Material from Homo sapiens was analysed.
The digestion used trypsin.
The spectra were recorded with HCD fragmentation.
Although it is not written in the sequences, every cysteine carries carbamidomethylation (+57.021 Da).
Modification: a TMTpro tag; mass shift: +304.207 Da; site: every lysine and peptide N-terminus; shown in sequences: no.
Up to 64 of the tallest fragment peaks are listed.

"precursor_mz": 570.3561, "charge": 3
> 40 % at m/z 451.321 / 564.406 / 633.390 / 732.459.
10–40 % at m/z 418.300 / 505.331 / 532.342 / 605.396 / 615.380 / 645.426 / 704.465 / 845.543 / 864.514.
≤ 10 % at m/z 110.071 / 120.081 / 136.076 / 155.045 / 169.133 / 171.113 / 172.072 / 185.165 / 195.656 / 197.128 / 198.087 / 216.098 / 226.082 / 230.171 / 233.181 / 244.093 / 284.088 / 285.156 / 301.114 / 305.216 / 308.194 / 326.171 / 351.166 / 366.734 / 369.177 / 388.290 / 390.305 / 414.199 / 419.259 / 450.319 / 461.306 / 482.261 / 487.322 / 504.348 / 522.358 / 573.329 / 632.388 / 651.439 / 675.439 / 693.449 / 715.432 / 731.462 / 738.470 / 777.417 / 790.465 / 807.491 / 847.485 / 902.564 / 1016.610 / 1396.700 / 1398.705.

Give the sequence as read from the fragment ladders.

The precursor sits at m/z 570.3561 with charge 3+, so the neutral mass is 1708.046 Da.

y ions read from the C-terminal end; the starting point is water plus a proton (19.018):
y1 451.321: +432.303 = K(+304.21)
y2 564.406: +113.085 = L/I
y3 693.449: +129.043 = E
y4 807.491: +114.042 = N
y5 864.514: +57.023 = G
Whole peptide (MH+) minus the last y ion: 844.54 = a gap that this step does not resolve

b ions read from the N-terminal end; the starting point is a proton (1.007):
b1 418.300: +417.293 = L/I with the terminal +304.21
b2 505.331: +87.031 = S
b3 633.390: +128.059 = Q
b4 732.459: +99.069 = V
b5 845.543: +113.084 = L/I
b6 902.564: +57.021 = G
b7 1016.610: +114.046 = N
Difference between MH+ less water and the last b ion: 674.43 = a gap that this step does not resolve

ISQVLGNEIK is the matched peptide, and its calculated mass is 1708.038 Da. The ladders do not distinguish L from I.

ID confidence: firm, 99%
Ions assigned: y1 451.32 | y2 564.41 | y3 693.45 | y4 807.49 | y5 864.51 | b1 418.30 | b2 505.33 | b3 633.39 | b4 732.46 | b5 845.54 | b6 902.56 | b7 1016.61 | y3-H2O 675.44 | y4-NH3 790.47 | y5-NH3 847.49 | b2-H2O 487.32 | b3-H2O 615.38 | b4-NH3 715.43 | a1 390.31 | a3 605.40 | a4 704.47 | internal-LG 171.11 | internal-GN 172.07 | internal-SQ-H2O 198.09 | internal-SQ 216.10 | internal-NE-H2O 226.08 | internal-NE 244.09 | internal-LGN 285.16 | internal-GNE 301.11 | internal-LGNE 414.20 | whole tag 305.22